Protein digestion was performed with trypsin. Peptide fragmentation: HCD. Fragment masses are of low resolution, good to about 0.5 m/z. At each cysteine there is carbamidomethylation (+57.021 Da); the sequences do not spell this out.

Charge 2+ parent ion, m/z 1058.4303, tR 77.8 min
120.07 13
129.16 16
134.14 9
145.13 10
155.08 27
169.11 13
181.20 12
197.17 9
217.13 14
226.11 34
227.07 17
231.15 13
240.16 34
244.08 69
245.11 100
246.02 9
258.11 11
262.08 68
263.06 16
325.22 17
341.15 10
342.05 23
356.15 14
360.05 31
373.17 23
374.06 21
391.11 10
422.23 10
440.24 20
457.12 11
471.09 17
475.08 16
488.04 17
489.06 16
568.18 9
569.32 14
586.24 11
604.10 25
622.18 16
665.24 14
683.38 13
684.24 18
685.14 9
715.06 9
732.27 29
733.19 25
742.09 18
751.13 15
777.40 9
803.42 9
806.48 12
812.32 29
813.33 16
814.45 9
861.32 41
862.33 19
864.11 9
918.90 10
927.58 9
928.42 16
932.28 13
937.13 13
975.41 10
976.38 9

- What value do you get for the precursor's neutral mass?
  Computed: 2114.846 Da. Method: (m/z − 1.00728) × 2.

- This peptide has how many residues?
  Peptide length = 18 residues.

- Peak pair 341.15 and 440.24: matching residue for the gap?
  The gap equals 99.09 and corresponds to valine (V), which has a residue mass of 99.07.

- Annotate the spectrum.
  134.14  y1 +D
262.08  y2 +Q
391.11  y3 +E
937.13  y15^2
244.08  b3 +ATA
341.15  b4 +P
440.24  b5 +V
568.18  b6 +K
683.38  b7 +D
812.32  b8 +E
975.41  b9 +Y
604.10  y5-17
155.08  b2-18
226.11  b3-18
422.23  b5-18
665.24  b7-18
145.13  a2
120.07  F immonium
813.33  b8 isotope

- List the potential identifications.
  ATAPVKDEYEFDEDDEQD
Conf.: confident, 99%

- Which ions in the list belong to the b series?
  b3, b4, b5, b6, b7, b8 and b9.

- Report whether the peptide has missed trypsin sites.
  Missed after K6; count 1.